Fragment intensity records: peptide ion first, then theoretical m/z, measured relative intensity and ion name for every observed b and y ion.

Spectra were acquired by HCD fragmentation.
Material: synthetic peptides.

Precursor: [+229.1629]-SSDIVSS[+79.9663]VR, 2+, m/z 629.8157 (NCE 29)
mass=175.119;height=55 y1
mass=274.187;height=100 y2
mass=317.202;height=9 b1
mass=404.234;height=2 b2
mass=441.186;height=3 y3
mass=519.261;height=64 b3
mass=528.218;height=2 y4
mass=627.286;height=2 y5
mass=632.345;height=16 b4
mass=731.414;height=30 b5
mass=740.370;height=7 y6
mass=818.446;height=4 b6

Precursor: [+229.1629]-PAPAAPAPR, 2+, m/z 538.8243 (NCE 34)
mass=175.119;height=24 y1
mass=256.153;height=11 y5 2+
mass=272.172;height=14 y2
mass=327.223;height=6 b1
mass=343.209;height=3 y3
mass=398.260;height=84 b2
mass=440.262;height=17 y4
mass=511.299;height=9 y5
mass=566.350;height=20 b4
mass=582.336;height=5 y6
mass=637.387;height=81 b5
mass=679.389;height=100 y7
mass=734.440;height=7 b6
mass=750.426;height=21 y8
mass=805.477;height=71 b7

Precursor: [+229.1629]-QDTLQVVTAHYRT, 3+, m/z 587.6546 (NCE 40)
mass=276.167;height=6 y2
mass=288.648;height=15 y4 2+
mass=324.167;height=6 y5 2+
mass=358.229;height=12 b1
mass=374.690;height=5 y6 2+
mass=424.225;height=3 y7 2+
mass=439.230;height=17 y3
mass=473.256;height=44 b2
mass=574.303;height=100 b3
mass=576.289;height=24 y4
mass=647.326;height=37 y5
mass=687.387;height=63 b4
mass=748.374;height=57 y6
mass=815.446;height=71 b5
mass=847.442;height=39 y7
mass=914.514;height=13 b6
mass=946.510;height=16 y8
mass=1074.569;height=5 y9

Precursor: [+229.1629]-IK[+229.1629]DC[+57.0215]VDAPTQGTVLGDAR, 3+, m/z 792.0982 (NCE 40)
mass=175.119;height=21 y1
mass=181.095;height=4 y3 2+
mass=246.156;height=100 y2
mass=343.254;height=9 b1
mass=350.760;height=2 b2 2+
mass=361.183;height=2 y3
mass=408.273;height=43 b3 2+
mass=418.204;height=5 y4
mass=488.289;height=14 b4 2+
mass=531.289;height=6 y5
mass=537.823;height=5 b5 2+
mass=595.336;height=66 b6 2+
mass=630.357;height=5 y6
mass=630.855;height=13 b7 2+
mass=679.381;height=3 b8 2+
mass=700.512;height=2 b2
mass=729.905;height=4 b9 2+
mass=731.405;height=4 y7
mass=788.426;height=13 y8
mass=793.934;height=1 b10 2+
mass=815.539;height=8 b3
mass=822.445;height=2 b11 2+
mass=916.485;height=7 y9
mass=975.570;height=3 b4
mass=1016.520;height=2 y17 2+
mass=1017.532;height=9 y10
mass=1114.585;height=12 y11
mass=1185.622;height=16 y12
mass=1189.665;height=20 b6
mass=1260.702;height=6 b7
mass=1300.649;height=3 y13
mass=1559.748;height=2 y15

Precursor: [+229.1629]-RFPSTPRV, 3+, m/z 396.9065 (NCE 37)
mass=118.086;height=8 y1
mass=186.124;height=6 y3 2+
mass=193.639;height=100 b1 2+
mass=267.173;height=13 b2 2+
mass=274.187;height=6 y2
mass=315.700;height=4 b3 2+
mass=328.690;height=7 y6 2+
mass=359.216;height=22 b4 2+
mass=371.240;height=64 y3
mass=386.271;height=15 b1
mass=409.740;height=50 b5 2+
mass=472.288;height=25 y4
mass=533.340;height=2 b2
mass=559.320;height=51 y5
mass=656.373;height=32 y6
mass=717.424;height=2 b4
mass=803.441;height=8 y7

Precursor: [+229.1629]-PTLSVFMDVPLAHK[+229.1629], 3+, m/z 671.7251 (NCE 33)
mass=257.171;height=17 y2 2+
mass=292.690;height=22 y3 2+
mass=349.232;height=6 y4 2+
mass=376.276;height=28 y1
mass=397.758;height=100 y5 2+
mass=428.271;height=2 b2
mass=447.292;height=37 y6 2+
mass=513.335;height=42 y2
mass=541.355;height=6 b3
mass=570.326;height=1 y8 2+
mass=584.372;height=28 y3
mass=628.387;height=10 b4
mass=643.860;height=2 y9 2+
mass=697.456;height=14 y4
mass=727.455;height=38 b5
mass=794.509;height=65 y5
mass=874.524;height=21 b6
mass=893.577;height=2 y6
mass=1005.564;height=4 b7
mass=1008.604;height=3 y7
mass=1120.591;height=49 b8
mass=1139.644;height=1 y8
mass=1219.659;height=18 b9

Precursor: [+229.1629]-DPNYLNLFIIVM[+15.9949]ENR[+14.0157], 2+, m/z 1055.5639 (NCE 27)
mass=189.135;height=8 y1
mass=303.178;height=18 y2
mass=345.197;height=100 b1
mass=556.293;height=5 b3
mass=678.324;height=8 y5
mass=719.356;height=15 b4
mass=791.408;height=10 y6
mass=832.440;height=17 b5
mass=883.469;height=14 y14 2+
mass=904.492;height=8 y7
mass=946.483;height=11 b6
mass=1051.560;height=10 y8
mass=1059.567;height=12 b7
mass=1206.636;height=10 b8
mass=1278.688;height=8 y10
mass=1319.720;height=16 b9
mass=1432.804;height=7 b10
mass=1531.872;height=6 b11
mass=1765.931;height=32 y14

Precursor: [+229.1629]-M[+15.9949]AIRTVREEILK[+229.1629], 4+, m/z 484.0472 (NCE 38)
mass=245.184;height=6 y2 2+
mass=358.553;height=3 b7 3+
mass=359.218;height=3 b4 2+
mass=376.276;height=100 y1
mass=377.206;height=5 b1
mass=409.741;height=1 b5 2+
mass=444.582;height=9 b9 3+
mass=448.243;height=9 b2
mass=458.287;height=4 y9 3+
mass=459.276;height=1 b6 2+
mass=489.360;height=92 y2
mass=495.982;height=6 y10 3+
mass=508.819;height=4 y6 2+
mass=519.661;height=62 y11 3+
mass=558.353;height=17 y7 2+
mass=561.327;height=29 b3
mass=602.444;height=22 y3
mass=608.877;height=34 y8 2+
mass=731.486;height=5 y4
mass=779.453;height=5 b11 2+
mass=860.529;height=4 y5

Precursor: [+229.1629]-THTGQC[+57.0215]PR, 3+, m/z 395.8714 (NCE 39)
mass=175.119;height=35 y1
mass=234.642;height=43 b2 2+
mass=272.172;height=68 y2
mass=313.677;height=16 b4 2+
mass=331.218;height=83 b1
mass=432.202;height=50 y3
mass=468.277;height=51 b2
mass=560.261;height=20 y4
mass=617.282;height=100 y5
mass=718.330;height=21 y6